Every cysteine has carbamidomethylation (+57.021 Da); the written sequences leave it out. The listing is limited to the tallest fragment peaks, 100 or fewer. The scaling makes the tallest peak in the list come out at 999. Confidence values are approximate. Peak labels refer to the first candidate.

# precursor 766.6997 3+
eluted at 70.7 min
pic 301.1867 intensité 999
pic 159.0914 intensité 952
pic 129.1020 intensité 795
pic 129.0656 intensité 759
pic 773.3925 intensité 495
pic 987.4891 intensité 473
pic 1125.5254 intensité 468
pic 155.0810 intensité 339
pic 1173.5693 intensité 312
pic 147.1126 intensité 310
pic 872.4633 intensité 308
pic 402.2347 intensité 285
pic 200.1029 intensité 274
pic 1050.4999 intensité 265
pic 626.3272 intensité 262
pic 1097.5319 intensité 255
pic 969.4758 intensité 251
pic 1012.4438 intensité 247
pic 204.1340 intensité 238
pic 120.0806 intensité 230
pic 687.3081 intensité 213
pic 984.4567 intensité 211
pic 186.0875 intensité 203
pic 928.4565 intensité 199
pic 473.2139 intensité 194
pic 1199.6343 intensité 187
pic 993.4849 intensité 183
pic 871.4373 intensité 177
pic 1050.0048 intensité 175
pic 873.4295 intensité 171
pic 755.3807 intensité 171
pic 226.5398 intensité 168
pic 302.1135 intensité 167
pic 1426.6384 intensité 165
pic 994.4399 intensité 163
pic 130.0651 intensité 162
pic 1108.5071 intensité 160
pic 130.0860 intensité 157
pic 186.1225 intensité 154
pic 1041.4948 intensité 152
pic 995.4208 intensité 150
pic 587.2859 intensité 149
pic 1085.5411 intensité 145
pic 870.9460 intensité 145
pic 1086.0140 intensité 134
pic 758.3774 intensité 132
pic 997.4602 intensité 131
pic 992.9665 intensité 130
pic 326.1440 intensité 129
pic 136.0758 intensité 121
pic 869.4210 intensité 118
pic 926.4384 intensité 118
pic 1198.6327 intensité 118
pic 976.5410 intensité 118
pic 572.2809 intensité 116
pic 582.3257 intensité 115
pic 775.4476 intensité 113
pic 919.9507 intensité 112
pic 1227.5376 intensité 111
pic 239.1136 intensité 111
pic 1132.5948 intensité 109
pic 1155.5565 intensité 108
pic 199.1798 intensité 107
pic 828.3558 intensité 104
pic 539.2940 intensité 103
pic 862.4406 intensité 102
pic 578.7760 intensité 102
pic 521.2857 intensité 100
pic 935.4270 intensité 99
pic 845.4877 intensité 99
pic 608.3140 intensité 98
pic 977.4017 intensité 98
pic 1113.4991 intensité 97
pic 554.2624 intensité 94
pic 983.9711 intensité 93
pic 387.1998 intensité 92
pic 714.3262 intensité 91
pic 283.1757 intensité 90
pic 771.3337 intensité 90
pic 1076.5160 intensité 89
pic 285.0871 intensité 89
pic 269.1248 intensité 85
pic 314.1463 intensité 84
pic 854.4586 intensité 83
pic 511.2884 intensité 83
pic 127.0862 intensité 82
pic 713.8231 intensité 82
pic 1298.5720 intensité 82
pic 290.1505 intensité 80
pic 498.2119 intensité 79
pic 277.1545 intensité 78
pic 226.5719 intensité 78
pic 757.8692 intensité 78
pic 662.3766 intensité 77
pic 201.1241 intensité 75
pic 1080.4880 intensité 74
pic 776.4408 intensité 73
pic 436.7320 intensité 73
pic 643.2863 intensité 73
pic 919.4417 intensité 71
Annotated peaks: 147.1126 = y1+, 204.1340 = y2+, 301.1867 = y3+, 402.2347 = y4+, 539.2940 = y5+, 626.3272 = y6+, 773.3925 = y7+, 387.1998 = y7++, 872.4633 = y8+, 436.7320 = y8++, 987.4891 = y9+, 1173.5693 = y10+, 587.2859 = y10++, 870.9460 = y16++, 928.4565 = y17++, 1050.0048 = y19++, 129.0656 = b2+, 200.1029 = b3+, 314.1463 = b4+, 771.3337 = b8+, 828.3558 = b9+, 1012.4438 = b11+, 1125.5254 = b12+, 1426.6384 = b14+, 713.8231 = b14++, 129.1020 = y1-H2O+, 130.0860 = y1-NH3+, 186.1225 = y2-H2O+, 283.1757 = y3-H2O+, 521.2857 = y5-H2O+, 608.3140 = y6-H2O+, 755.3807 = y7-H2O+, 854.4586 = y8-H2O+, 969.4758 = y9-H2O+, 1155.5565 = y10-H2O+, 578.7760 = y10-NH3++, 862.4406 = y16-NH3++, 919.4417 = y17-H2O++, 919.9507 = y17-NH3++, 983.9711 = y18-H2O++, 984.4567 = y18-NH3++, 1041.4948 = y19-NH3++, 994.4399 = b11-H2O+, 995.4208 = b11-NH3+, 498.2119 = b11-NH3++, 1108.5071 = b12-NH3+, 554.2624 = b12-H2O++, 1097.5319 = a12+, 127.0862 = int. GP-CO, 155.0810 = int. GP, 186.0875 = int. AN, 201.1241 = int. SI, 239.1136 = int. HT, 302.1135 = int. WD, 326.1440 = int. SHT, 473.2139 = int. FSHT, 120.0806 = immonium F, 159.0914 = immonium W, 714.3262 = b14++ M+1, 1050.4999 = y19++ M+1
Peptide: GAANEDGRGPSIWDVFSHTPGK
Probability: 99%
Modifications: none
Chemical formula: C100H148N30O33
Calculated mass: 2297.0825 Da
Precursor mass error: -2.3 ppm
Matched intensity: 74%
Source protein: Beta-glucosidase (Ferpe_0040, H9U9K9)
Protein positions: 24-45
Species: Fervidobacterium pennivorans
Measured neutral mass: 2297.077 Da
Order not fixed by the main ion series: G1-A2, G7-R8, P10-S11

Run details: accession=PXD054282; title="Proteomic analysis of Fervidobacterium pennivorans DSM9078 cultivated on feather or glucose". Source species: Fervidobacterium pennivorans DSM 9078. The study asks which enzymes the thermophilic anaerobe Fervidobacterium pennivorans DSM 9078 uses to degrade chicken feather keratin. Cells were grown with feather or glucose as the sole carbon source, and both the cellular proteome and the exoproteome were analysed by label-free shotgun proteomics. Proteins were extracted by bead-beating, briefly run into SDS-PAGE as a single band, alkylated and digested with trypsin. Peptides were analysed on an Orbitrap Exploris 480 in data-dependent mode and quantified by spectral counting. The protease here was trypsin. What were the spectra measured on? Orbitrap Exploris 480.